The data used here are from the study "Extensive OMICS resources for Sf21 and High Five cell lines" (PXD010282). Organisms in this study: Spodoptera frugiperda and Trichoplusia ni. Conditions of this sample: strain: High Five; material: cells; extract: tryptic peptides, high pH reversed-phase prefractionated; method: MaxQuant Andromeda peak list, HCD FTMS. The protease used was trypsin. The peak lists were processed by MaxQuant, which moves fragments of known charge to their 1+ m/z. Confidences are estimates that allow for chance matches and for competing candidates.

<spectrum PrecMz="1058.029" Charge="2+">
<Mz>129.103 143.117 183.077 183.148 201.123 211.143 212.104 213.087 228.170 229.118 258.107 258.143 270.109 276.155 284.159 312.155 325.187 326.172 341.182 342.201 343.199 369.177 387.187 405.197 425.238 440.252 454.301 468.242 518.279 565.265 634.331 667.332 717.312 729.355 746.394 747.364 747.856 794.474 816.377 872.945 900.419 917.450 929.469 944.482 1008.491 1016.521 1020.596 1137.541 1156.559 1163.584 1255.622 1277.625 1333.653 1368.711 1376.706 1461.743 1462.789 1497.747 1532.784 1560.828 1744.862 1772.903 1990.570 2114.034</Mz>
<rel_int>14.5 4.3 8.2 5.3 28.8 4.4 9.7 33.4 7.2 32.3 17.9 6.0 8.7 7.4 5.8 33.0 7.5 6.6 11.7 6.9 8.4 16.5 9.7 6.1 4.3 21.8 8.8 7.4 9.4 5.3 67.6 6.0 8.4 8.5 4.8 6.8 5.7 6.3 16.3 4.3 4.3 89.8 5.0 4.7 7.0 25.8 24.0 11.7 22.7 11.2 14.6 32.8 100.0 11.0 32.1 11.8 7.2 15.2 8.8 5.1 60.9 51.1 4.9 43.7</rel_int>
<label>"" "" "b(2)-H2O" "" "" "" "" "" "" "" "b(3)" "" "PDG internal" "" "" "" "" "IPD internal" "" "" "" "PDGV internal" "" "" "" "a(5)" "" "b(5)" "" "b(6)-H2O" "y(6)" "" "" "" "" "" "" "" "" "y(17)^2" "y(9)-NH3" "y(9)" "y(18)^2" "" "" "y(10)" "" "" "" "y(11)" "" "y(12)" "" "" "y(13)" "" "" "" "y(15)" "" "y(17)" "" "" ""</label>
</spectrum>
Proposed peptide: EAGIPDGVVNFVPADGPTFGR, probability 95%
Elemental formula: C95H143N25O30
Matched intensity: 40%
Backbone bonds with an ion: 10 of 20
Neutral mass: 2114.043 Da